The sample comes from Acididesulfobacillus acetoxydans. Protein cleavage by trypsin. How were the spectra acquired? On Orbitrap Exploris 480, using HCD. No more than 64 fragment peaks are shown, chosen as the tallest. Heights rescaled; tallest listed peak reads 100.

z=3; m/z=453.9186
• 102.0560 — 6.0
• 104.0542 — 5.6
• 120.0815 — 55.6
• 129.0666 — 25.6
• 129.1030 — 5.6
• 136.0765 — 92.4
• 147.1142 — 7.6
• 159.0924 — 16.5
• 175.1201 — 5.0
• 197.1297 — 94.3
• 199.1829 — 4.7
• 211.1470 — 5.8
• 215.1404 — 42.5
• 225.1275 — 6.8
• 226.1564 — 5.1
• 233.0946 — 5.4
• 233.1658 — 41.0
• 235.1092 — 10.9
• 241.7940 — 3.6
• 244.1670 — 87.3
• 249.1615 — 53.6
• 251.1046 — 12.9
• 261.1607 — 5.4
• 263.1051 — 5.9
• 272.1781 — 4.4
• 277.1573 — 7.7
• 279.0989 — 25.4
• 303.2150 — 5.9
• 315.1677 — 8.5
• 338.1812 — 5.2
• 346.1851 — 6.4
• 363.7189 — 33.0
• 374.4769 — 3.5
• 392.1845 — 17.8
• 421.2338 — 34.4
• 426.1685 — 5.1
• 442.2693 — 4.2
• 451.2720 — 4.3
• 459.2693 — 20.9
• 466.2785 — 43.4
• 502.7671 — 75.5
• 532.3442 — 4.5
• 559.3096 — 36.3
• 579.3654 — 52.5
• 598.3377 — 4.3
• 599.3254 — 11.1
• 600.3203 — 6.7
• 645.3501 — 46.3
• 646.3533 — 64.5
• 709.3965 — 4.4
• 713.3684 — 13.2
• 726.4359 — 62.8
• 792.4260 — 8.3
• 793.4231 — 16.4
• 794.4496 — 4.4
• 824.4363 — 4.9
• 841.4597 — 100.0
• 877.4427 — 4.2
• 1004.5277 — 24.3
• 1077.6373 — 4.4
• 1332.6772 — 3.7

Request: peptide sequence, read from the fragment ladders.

The precursor at m/z 453.9186, charge 3+, has a neutral mass of 1358.734 Da.

Beginning at water plus a proton (19.018), read the y ions from the C-terminus:
y1 147.1142: +128.0964 = K
y2 303.2150: +156.1008 = R
y3 466.2785: +163.0635 = Y
y4 579.3654: +113.0869 = L/I
y5 726.4359: +147.0705 = F
y6 841.4597: +115.0238 = D
y7 1004.5277: +163.0680 = Y
Last y ion to MH+: 355.21 = a stretch that the mass alone does not identify

Result: (355.21 Da)YDFLYRK, incomplete where a mass is shown. Leu and Ile weigh the same, so both are written L.

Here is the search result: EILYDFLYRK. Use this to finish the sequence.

Gap 355.21 -> EIL (355.211)
The peptide's calculated mass is 1358.723 Da.

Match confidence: confident
Ions assigned: 841.4597 = y6 | 136.0765 = immonium Y | 502.7671 = y7++ | 726.4359 = y5 | 120.0815 = immonium F | 249.1615 = int. LY-CO | 579.3654 = y4 | 466.2785 = y3 | 215.1404 = a2 | 559.3096 = y8++ | 421.2338 = y6++ | 363.7189 = y5++ | 279.0989 = int. YD | 1004.5277 = y7 | 392.1845 = int. LYD | 251.1046 = int. YD-CO | 235.1092 = int. DF-CO | 277.1573 = int. LY | 147.1142 = y1 | 225.1275 = b2-H2O | 102.0560 = a1 | 303.2150 = y2 | 263.1051 = int. DF | 129.1030 = y1-H2O | 426.1685 = int. YDF | 824.4363 = y6-NH3
Likely also present: LFWLNGR (2+), giving 175.1201 = y1 | 261.1607 = b2 | 346.1851 = y3 | 459.2693 = y4 | 645.3501 = y5 | 792.4260 = y6